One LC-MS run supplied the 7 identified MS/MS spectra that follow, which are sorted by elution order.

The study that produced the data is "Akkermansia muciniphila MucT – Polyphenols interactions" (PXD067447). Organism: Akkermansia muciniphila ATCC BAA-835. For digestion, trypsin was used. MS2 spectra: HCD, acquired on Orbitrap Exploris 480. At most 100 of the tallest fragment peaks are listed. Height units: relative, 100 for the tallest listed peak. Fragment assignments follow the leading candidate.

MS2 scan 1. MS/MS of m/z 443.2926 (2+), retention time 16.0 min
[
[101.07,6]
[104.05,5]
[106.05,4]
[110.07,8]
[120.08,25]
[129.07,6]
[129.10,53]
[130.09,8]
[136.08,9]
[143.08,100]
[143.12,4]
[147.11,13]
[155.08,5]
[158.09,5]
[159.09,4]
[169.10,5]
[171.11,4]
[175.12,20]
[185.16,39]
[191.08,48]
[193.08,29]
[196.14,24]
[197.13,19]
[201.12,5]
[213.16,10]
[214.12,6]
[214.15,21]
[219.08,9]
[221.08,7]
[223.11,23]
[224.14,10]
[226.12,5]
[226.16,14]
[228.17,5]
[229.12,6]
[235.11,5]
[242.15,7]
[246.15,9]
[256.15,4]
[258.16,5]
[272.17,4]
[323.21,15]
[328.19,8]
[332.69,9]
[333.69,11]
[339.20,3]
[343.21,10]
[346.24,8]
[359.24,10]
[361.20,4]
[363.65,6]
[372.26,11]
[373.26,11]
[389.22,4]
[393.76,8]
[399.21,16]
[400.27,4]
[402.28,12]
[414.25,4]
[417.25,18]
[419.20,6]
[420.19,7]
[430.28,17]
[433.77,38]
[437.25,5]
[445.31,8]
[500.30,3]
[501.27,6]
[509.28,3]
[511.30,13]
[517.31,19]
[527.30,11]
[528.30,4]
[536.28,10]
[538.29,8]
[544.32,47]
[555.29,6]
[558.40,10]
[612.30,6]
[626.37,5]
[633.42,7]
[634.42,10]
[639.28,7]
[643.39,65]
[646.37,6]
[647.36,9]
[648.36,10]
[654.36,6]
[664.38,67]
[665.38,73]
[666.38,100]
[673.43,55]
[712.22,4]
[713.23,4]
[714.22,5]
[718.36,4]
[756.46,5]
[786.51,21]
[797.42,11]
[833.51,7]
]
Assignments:
147.11 → y1
346.24 → y3
445.31 → y4
558.40 → y5
673.43 → y6
786.51 → y7
393.76 → y7 2+
213.16 → b2
328.19 → b3
129.10 → y1-H2O
130.09 → y1-NH3
201.12 → y2-NH3
185.16 → a2
Plausible peptides: {"VLDLVKAK": "probable"}

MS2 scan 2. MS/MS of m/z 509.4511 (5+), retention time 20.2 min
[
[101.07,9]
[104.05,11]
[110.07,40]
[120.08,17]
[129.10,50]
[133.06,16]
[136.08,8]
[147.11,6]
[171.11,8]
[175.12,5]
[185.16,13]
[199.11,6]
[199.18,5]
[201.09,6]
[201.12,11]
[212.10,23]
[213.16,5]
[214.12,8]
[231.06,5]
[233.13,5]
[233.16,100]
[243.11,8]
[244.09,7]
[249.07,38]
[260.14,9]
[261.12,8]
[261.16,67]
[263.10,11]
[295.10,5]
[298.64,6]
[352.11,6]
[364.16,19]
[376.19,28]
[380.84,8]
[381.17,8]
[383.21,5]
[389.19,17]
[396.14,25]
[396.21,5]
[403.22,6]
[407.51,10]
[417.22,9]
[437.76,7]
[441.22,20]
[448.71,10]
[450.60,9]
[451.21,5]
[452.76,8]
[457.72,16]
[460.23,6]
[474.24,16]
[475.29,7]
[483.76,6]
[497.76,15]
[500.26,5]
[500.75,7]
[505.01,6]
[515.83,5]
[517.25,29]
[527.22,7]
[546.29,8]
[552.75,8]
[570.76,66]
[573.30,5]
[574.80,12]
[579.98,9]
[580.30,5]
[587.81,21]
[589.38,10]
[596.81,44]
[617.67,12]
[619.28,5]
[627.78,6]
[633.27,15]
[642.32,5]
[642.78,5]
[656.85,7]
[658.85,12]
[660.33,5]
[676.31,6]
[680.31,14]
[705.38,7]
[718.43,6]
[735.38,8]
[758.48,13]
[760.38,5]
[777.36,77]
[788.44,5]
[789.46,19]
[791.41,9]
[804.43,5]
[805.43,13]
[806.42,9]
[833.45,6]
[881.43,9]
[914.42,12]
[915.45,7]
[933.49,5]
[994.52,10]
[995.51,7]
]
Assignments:
175.12 → y1
460.23 → y5
517.25 → y6
680.31 → y7
777.36 → y8
389.19 → y8 2+
914.42 → y9
457.72 → y9 2+
570.76 → y11 2+
380.84 → y11 3+
627.78 → y12 2+
676.31 → y13 2+
451.21 → y13 3+
260.14 → b2
881.43 → b7
441.22 → b7 2+
994.52 → b8
497.76 → b8 2+
546.29 → b9 2+
596.81 → b10 2+
619.28 → y12-NH3 2+
587.81 → b10-H2O 2+
364.16 → PEH internal
527.22 → EHPY internal
101.07 → imm. Q
104.05 → imm. M
110.07 → imm. H
136.08 → imm. Y
381.17 → y11 3+ iso1
Plausible peptides: {"MKNQEIHLPTPNPEHPYGGGNGR": "secure"}

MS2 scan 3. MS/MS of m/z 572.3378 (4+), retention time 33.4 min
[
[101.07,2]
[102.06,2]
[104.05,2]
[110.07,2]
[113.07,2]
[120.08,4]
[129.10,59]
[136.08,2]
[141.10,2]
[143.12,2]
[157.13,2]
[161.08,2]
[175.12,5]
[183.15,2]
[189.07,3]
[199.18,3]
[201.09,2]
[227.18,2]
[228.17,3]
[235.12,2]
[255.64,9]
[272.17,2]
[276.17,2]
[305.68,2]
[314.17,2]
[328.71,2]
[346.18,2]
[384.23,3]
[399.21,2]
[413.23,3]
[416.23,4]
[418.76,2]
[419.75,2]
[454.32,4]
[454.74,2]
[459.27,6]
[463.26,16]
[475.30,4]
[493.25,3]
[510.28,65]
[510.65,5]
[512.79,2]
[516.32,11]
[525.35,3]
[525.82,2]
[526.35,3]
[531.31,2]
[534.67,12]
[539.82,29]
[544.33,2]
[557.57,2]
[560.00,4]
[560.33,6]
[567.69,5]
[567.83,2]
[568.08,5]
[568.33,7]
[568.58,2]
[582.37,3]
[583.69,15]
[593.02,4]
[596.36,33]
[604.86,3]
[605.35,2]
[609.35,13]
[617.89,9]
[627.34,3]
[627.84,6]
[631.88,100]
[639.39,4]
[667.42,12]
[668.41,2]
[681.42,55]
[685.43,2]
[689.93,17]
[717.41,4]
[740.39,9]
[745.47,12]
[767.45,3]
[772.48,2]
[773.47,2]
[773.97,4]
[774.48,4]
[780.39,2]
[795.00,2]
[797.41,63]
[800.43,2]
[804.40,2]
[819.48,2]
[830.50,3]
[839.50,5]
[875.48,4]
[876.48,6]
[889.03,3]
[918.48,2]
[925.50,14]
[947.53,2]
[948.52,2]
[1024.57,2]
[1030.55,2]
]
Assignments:
175.12 → y1
276.17 → y2
413.23 → y3
510.28 → y4
255.64 → y4 2+
609.35 → y5
740.39 → y6
797.41 → y7
399.21 → y7 2+
925.50 → y8
463.26 → y8 2+
1024.57 → y9
512.79 → y9 2+
305.68 → b5 2+
418.76 → b7 2+
475.30 → b8 2+
539.82 → b9 2+
596.36 → b10 2+
631.88 → b11 2+
681.42 → b12 2+
745.47 → b13 2+
773.97 → b14 2+
516.32 → b14 3+
839.50 → b15 2+
560.00 → b15 3+
889.03 → b16 2+
593.02 → b16 3+
493.25 → y4-NH3
780.39 → y7-NH3
454.74 → y8-NH3 2+
819.48 → b7-NH3
531.31 → b9-NH3 2+
567.83 → p-H2O 4+
568.08 → p-NH3 4+
161.08 → GM-CO internal
189.07 → GM internal
199.18 → LL-CO internal
227.18 → LL internal
228.17 → VK internal
235.12 → PH internal
314.17 → ELA internal
416.23 → VKGM internal
102.06 → imm. E
104.05 → imm. M
110.07 → imm. H
560.33 → b15 3+ iso1
568.33 → p-NH3 4+ iso1
774.48 → b14 2+ iso1
Plausible peptides: {"ARRPELLLELAVKGMVPHTR": "secure"}
Looks chimeric with: RALLANQACSLILNGR [z=3] - y3 346.18, b4 454.32, y4 459.27, b5 525.35, b6 639.39, b7 767.45, y8 875.48

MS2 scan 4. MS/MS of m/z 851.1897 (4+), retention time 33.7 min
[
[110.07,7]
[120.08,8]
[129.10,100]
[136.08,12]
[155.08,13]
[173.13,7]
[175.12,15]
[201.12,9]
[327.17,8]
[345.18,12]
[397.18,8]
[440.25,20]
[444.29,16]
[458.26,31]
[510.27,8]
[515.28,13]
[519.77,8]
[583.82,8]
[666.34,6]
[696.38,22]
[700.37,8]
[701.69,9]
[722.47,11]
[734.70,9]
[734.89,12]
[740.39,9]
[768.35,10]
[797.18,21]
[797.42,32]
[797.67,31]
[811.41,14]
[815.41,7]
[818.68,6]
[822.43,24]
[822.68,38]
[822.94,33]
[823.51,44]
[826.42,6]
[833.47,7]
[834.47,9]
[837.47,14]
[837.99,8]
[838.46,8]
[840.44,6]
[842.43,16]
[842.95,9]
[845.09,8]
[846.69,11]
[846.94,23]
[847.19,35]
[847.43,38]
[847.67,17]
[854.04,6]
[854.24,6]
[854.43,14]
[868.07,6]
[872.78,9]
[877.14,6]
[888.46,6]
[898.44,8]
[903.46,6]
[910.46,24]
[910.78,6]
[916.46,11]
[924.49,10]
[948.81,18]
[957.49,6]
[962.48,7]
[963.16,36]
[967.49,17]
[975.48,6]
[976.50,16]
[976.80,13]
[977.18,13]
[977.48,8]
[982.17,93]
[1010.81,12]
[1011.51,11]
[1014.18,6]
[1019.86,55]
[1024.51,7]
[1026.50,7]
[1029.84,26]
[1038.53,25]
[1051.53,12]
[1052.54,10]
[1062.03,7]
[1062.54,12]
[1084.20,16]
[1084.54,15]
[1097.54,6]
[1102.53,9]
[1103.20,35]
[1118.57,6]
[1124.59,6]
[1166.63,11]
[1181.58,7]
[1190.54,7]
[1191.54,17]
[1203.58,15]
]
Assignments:
175.12 → y1
444.29 → y4
696.38 → y6
811.41 → y7
924.49 → y8
1038.53 → y9
519.77 → y9 2+
1166.63 → y10
583.82 → y10 2+
740.39 → y13 2+
826.42 → y15 2+
967.49 → y18 2+
963.16 → y26 3+
982.17 → y27 3+
1019.86 → y28 3+
1062.54 → y29 3+
822.43 → y30 4+
345.18 → b3
458.26 → b4
515.28 → b5
1084.54 → b10
734.89 → b13 2+
840.44 → b15 2+
1026.50 → b19 2+
1062.03 → b20 2+
1118.57 → b21 2+
910.46 → y17-NH3 2+
327.17 → b3-H2O
440.25 → b4-H2O
846.69 → p-H2O 4+
846.94 → p-NH3 4+
110.07 → imm. H
822.68 → y30 4+ iso1
822.94 → y30 4+ iso2
847.19 → p-NH3 4+ iso1
847.43 → p-NH3 4+ iso2
Plausible peptides: {"DTKLGPEEITRDIPNAGDEALKNLDHDGVIR": "secure"}

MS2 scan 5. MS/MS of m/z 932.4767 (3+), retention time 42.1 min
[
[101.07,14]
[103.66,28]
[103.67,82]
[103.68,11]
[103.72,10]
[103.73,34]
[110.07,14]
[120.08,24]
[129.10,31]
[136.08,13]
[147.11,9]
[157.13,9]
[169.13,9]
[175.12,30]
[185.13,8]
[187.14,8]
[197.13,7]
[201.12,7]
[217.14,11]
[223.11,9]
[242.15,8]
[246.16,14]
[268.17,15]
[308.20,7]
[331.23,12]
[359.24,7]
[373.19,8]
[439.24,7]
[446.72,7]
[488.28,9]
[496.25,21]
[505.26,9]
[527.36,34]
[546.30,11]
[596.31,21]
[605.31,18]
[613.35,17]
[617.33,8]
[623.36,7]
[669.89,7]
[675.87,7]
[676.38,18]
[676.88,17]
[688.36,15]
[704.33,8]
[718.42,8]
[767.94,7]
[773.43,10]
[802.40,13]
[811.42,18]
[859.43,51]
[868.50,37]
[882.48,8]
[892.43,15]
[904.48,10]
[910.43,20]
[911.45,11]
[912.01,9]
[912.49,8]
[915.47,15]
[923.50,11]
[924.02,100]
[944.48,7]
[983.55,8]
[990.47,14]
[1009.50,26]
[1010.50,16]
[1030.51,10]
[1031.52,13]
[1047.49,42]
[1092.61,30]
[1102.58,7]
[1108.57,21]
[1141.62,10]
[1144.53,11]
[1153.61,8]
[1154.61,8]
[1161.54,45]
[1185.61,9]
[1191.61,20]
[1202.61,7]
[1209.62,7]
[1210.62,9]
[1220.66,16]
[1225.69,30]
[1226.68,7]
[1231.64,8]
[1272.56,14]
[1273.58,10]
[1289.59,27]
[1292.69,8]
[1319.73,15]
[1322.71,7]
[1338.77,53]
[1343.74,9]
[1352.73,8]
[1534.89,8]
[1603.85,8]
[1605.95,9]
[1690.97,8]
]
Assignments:
175.12 → y1
246.16 → y2
359.24 → y3
488.28 → y4
617.33 → y5
688.36 → y6
802.40 → y7
859.43 → y8
990.47 → y9
1047.49 → y10
1161.54 → y11
1289.59 → y12
185.13 → b2
623.36 → b6
1292.69 → b13
1272.56 → y12-NH3
157.13 → a2
308.20 → LPP internal
439.24 → PPLM internal
101.07 → imm. Q
Plausible peptides: {"ALPPLMGPDTTVVTLQNGMGNAEEIAR": "secure"}
Looks chimeric with: LEIIRVPGAFEIPVAIK [z=2] - y1 147.11, y3 331.23, y5 527.36, b11 1225.69, b12 1338.77, b14 1534.89

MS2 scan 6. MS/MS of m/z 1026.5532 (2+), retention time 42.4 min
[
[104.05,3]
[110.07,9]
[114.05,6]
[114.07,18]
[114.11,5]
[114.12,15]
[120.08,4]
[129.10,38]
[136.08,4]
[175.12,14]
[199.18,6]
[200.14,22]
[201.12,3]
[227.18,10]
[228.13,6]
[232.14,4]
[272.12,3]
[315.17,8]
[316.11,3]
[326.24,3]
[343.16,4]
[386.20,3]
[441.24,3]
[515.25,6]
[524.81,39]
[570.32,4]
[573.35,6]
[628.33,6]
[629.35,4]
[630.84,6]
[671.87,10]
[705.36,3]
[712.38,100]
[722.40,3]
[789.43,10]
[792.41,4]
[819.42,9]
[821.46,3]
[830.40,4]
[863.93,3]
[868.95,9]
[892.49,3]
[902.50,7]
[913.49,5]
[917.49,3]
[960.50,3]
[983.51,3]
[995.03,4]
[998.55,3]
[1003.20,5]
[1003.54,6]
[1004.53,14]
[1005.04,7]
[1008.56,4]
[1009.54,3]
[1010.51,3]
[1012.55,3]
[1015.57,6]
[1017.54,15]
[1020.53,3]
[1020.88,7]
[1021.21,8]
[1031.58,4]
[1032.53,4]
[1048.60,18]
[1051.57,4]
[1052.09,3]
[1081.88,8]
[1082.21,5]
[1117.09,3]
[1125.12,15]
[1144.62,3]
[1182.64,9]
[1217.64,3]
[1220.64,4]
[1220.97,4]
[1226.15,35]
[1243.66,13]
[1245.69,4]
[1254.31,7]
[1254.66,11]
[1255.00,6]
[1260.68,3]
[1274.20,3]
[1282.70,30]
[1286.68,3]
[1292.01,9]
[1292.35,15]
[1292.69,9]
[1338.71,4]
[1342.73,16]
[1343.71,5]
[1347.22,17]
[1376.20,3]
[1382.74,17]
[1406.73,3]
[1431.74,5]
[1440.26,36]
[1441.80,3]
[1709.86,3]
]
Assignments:
175.12 → y1
722.40 → y5
821.46 → y6
1048.60 → y8
524.81 → y8 2+
1260.68 → y10
630.84 → y10 2+
712.38 → y11 2+
863.93 → y14 2+
227.18 → b2
326.24 → b3
629.35 → b6
792.41 → b7
1031.58 → y8-NH3
1243.66 → y10-NH3
1406.73 → y11-NH3
199.18 → a2
1017.54 → p-H2O 2+
120.08 → imm. F
136.08 → imm. Y
Plausible peptides: {"LLVTSDYPDARVWTFLR": "secure"}

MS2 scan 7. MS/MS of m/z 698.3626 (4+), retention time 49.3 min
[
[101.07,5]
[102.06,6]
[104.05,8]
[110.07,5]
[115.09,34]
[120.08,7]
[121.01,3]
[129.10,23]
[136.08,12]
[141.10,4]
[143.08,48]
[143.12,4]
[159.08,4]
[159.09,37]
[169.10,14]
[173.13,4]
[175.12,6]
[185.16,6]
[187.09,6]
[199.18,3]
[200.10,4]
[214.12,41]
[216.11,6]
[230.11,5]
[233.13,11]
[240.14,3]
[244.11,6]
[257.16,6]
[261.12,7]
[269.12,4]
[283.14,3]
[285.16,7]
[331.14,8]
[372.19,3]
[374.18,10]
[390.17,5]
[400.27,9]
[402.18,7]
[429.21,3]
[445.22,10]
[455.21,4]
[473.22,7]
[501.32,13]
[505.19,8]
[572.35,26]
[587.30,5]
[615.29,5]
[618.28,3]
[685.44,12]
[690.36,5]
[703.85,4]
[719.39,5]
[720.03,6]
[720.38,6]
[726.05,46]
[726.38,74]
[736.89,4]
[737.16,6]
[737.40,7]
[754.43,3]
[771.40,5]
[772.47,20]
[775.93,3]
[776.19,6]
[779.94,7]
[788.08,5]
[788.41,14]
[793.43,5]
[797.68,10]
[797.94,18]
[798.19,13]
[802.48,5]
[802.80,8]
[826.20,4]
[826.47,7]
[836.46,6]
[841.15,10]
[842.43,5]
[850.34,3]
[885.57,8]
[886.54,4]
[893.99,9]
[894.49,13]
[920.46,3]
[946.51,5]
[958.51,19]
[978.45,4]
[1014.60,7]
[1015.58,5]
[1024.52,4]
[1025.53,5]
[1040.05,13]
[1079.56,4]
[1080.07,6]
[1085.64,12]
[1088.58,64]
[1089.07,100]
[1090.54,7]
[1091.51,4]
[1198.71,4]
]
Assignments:
400.27 → y3
501.32 → y4
572.35 → y5
685.44 → y6
772.47 → y7
885.57 → y8
1014.60 → y9
1085.64 → y10
1198.71 → y11
779.94 → y14 2+
893.99 → y16 2+
958.51 → y17 2+
1040.05 → y18 2+
1088.58 → y19 2+
726.05 → y19 3+
788.08 → y20 3+
143.08 → b2
214.12 → b3
285.16 → b4
372.19 → b5
429.21 → b6
615.29 → b7
129.10 → y1-H2O
1079.56 → y19-H2O 2+
1080.07 → y19-NH3 2+
115.09 → a2
257.16 → a4
587.30 → a7
159.08 → AS internal
216.11 → GW-CO internal
230.11 → AAS internal
233.13 → PY-CO internal
244.11 → GW internal
261.12 → PY internal
331.14 → SGW internal
390.17 → PYE internal
402.18 → ASGW internal
618.28 → PYEDL internal
102.06 → imm. E
136.08 → imm. Y
159.09 → imm. W
726.38 → y19 3+ iso1
788.41 → y20 3+ iso1
894.49 → y16 2+ iso1
Plausible peptides: {"AAAASGWPYEDLCEKIAELSLATPRK": "secure"}